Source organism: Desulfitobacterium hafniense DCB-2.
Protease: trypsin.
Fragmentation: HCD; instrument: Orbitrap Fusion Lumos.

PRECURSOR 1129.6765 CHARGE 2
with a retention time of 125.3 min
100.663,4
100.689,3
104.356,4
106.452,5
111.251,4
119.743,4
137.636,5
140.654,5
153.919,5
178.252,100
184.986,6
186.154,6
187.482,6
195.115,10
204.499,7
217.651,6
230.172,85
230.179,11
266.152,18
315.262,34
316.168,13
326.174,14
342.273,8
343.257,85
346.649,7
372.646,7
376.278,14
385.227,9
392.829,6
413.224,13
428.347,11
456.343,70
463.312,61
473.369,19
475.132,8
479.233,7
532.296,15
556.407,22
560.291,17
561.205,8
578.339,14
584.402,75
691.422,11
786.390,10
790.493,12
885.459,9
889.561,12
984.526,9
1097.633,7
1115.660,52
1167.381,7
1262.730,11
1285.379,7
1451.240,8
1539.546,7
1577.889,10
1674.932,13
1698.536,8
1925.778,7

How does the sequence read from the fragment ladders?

Converting the precursor at m/z 1129.6765 (2+) to neutral mass gives 2257.338 Da.

y ions, from the C-terminus, starting at water plus a proton (19.018):
y1 376.278: +357.260 = K(+229.16)
y2 463.312: +87.034 = S
y3 578.339: +115.027 = D
y4 691.422: +113.083 = L/I
y5 790.493: +99.071 = V
y6 889.561: +99.068 = V
y8 1115.660: +226.099 = a gap (could be E + P, in either order)
y9 1262.730: +147.070 = F
y ion 1577.889: +315.159 = residues not identified by this step
y ion 1674.932: +97.043 = P
From the end of the y ladder to the whole peptide (MH+): 583.41 = residues not identified by this step

b ladder (N-terminus first), start = proton (1.007):
b1 343.257: +342.250 = L/I with the terminal +229.16
b2 456.343: +113.086 = L/I
b3 584.402: +128.059 = Q

Sequence with mass gaps: [TMT6plex]-LLQP<315.159>F<226.099>VVLDSK[TMT6plex]. Mass does not tell L from I, so L stands for either.

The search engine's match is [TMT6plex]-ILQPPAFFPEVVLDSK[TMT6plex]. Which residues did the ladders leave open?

PAF weighs 315.158, for the gap of 315.159.
PE weighs 226.095, for the gap of 226.099.
Peptide mass: 2257.313 Da (calculated).

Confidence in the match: high
Ion assignments:
mz,ion
376.278,y1 +K[TMT6plex]
463.312,y2 +S
578.339,y3 +D
691.422,y4 +L
790.493,y5 +V
889.561,y6 +V
1115.660,y8 +PE
1262.730,y9 +F
1577.889,y12 +PAF
1674.932,y13 +P
343.257,b1 +[TMT6plex]-I
456.343,b2 +L
584.402,b3 +Q
315.262,a1
428.347,a2
556.407,a3
195.115,internal PP
266.152,internal PPA
316.168,internal PAF
326.174,internal PEV
413.224,internal PPAF
560.291,internal PPAFF
230.172,tag ion